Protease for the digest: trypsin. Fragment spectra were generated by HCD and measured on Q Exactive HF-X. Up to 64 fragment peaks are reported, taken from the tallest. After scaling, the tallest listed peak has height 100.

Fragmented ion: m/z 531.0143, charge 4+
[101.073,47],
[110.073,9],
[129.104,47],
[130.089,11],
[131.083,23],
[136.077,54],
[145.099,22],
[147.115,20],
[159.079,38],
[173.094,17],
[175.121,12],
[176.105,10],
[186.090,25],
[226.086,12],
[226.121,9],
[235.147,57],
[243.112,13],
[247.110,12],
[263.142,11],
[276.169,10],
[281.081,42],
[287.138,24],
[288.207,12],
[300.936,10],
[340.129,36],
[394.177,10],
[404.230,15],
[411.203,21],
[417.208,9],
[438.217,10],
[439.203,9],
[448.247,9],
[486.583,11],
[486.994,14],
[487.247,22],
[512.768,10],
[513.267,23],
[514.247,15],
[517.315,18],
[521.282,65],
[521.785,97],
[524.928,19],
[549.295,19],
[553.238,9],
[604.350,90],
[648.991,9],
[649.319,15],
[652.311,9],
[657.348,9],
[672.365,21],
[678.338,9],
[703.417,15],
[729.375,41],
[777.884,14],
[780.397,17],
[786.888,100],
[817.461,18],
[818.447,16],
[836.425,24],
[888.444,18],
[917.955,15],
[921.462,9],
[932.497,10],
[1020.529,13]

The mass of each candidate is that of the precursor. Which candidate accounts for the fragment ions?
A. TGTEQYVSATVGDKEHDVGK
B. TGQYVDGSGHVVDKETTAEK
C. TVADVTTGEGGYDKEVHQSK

Option: B; peptide: TGQYVDGSGHVVDKETTAEK.

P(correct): 99%
Fragment annotation:
101.073: Q immonium
110.073: H immonium
129.104: y1-18
130.089: y1-17
131.083: a2
136.077: Y immonium
147.115: y1
159.079: b2
287.138: b3
448.247: y4
486.583: y14^3
524.928: y15^3
549.295: y5
657.348: y12^2
678.338: y6
729.375: y14^2
777.884: y15-18^2
786.888: y15^2
836.425: y16^2
917.955: y17^2
921.462: y8
1020.529: y9
Probably co-isolated: QNNVSLQTR (2+, m/z 530.29): y1 175.121, b2 243.112, y2 276.169, y3 404.230, y4 517.315, y5 604.350, y6 703.417, y7 817.461